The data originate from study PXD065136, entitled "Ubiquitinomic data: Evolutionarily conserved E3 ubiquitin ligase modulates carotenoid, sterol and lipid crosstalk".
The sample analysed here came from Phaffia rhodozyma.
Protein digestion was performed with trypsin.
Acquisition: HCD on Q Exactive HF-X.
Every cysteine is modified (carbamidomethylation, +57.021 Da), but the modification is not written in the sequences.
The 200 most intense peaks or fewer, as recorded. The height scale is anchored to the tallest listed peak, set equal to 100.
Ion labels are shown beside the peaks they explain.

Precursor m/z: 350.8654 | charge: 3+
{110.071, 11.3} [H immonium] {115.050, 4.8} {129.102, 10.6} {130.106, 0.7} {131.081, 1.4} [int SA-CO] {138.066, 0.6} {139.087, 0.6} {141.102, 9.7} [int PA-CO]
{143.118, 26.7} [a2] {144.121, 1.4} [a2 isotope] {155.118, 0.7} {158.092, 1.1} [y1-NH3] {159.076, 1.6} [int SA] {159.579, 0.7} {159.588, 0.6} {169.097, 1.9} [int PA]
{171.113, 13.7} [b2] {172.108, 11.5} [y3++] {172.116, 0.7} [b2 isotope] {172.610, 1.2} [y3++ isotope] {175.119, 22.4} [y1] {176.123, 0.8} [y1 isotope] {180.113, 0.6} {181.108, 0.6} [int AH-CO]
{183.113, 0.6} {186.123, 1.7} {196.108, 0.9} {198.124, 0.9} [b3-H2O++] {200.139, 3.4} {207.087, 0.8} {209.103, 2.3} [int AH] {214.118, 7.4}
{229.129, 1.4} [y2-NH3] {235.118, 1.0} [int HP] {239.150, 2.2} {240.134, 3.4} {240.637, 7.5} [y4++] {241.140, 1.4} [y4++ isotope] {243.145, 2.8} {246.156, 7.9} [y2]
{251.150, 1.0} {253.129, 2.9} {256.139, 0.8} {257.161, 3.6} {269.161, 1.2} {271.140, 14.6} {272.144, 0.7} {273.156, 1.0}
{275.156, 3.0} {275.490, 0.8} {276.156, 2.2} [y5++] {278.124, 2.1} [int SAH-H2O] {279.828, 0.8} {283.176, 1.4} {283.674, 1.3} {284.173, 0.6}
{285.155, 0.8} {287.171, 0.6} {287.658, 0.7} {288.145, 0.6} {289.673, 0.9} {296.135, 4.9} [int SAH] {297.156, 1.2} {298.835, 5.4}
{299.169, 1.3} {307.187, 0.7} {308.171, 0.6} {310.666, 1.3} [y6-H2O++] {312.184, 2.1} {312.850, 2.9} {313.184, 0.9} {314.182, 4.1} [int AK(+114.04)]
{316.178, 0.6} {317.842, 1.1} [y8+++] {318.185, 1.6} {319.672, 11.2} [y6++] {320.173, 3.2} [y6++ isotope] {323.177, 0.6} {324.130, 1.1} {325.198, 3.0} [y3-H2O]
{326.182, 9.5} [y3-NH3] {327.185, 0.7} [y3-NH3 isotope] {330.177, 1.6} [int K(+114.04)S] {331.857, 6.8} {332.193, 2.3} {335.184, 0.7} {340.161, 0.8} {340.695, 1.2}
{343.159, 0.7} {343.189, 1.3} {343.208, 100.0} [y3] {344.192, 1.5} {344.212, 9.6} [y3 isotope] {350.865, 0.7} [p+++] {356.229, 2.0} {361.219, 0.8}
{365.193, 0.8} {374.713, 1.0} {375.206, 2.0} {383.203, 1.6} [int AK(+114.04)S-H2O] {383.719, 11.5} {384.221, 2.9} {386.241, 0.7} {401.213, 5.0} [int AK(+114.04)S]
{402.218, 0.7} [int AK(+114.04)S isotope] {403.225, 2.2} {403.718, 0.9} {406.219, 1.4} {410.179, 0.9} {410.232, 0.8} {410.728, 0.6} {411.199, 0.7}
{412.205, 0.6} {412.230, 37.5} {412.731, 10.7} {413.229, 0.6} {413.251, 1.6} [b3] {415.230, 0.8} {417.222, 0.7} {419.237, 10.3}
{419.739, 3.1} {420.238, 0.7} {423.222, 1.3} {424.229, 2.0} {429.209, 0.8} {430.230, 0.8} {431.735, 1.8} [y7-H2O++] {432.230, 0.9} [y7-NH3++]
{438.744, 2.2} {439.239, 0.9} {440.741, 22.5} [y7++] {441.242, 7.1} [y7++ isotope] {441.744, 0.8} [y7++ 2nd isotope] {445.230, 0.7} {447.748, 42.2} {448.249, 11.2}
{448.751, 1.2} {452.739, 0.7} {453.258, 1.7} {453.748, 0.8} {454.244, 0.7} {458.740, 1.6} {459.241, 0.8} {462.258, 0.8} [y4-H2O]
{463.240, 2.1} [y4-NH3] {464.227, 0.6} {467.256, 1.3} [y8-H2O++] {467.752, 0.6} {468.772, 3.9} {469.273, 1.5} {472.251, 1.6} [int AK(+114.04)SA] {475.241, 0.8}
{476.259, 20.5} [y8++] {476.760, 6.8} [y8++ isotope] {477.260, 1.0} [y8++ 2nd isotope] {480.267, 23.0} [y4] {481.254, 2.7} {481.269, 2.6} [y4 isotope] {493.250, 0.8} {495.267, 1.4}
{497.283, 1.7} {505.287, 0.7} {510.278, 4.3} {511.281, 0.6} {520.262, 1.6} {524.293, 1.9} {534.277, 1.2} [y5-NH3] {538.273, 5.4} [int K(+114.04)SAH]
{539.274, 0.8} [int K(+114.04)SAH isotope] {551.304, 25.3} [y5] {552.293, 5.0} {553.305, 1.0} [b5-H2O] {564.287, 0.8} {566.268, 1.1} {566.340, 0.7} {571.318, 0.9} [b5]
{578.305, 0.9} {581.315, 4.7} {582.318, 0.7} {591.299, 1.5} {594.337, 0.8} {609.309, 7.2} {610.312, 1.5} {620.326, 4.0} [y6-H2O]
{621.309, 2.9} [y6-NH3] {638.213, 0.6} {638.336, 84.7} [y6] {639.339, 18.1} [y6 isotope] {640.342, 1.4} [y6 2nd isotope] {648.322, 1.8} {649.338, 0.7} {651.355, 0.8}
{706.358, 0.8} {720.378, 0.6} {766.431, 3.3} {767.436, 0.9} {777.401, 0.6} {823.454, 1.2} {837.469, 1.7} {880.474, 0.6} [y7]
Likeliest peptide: VAK(+114.04)SAHPAR
Estimated confidence: high
Other possibilities: none in contention
Molecular formula: C44H75N17O13 | Calculated monoisotopic mass: 1049.5730 Da | Precursor error: +1.3 ppm | Intensity explained: 61% | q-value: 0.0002 | Organism: Phaffia rhodozyma | Neutral mass: 1049.574 Da | Residues the ladder does not order: none